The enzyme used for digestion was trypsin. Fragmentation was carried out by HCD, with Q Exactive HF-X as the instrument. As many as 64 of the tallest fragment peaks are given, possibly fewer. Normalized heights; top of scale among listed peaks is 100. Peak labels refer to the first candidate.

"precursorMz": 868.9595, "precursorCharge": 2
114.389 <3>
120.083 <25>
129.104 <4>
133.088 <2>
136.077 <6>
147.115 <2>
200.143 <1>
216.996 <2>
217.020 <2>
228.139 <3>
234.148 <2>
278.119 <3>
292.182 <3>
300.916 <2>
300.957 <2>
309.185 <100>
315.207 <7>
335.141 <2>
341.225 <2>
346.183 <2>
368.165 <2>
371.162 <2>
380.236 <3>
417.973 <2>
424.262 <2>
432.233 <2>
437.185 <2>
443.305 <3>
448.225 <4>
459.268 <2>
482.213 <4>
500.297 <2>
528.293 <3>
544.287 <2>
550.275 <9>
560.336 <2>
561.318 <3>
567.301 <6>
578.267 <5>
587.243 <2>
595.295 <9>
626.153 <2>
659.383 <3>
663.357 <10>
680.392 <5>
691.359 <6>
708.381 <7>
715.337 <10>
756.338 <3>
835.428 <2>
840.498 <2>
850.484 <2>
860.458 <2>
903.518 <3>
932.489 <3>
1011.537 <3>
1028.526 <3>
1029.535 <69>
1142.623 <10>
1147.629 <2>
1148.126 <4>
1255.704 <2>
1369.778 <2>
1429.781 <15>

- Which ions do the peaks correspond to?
  147.12,y1
315.21,y3
443.31,y4
659.38,y6
932.49,y9
1029.54,y10
1142.62,y11
1255.70,y12
368.17,b3
482.21,b4
595.30,b5
708.38,b6
129.10,y1-18
200.14,y2-18
578.27,b5-17
691.36,b6-17
567.30,a5
335.14,GYN internal
341.23,NLL internal
371.16,PSAD internal
448.23,GYNL internal
120.08,F immonium
136.08,Y immonium

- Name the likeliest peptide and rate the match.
  FGYNLLPSADSEKPAK
Certainty: 99%

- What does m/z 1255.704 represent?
  At m/z 1255.704 the ion is y12, which denotes the last 12 residues (LLPSADSEKPAK), charge 1+.

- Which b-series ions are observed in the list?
  b3, b4, b5 and b6.

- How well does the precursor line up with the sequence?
  +15.2 ppm, based on a calculated m/z of 868.9463.

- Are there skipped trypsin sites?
  None present.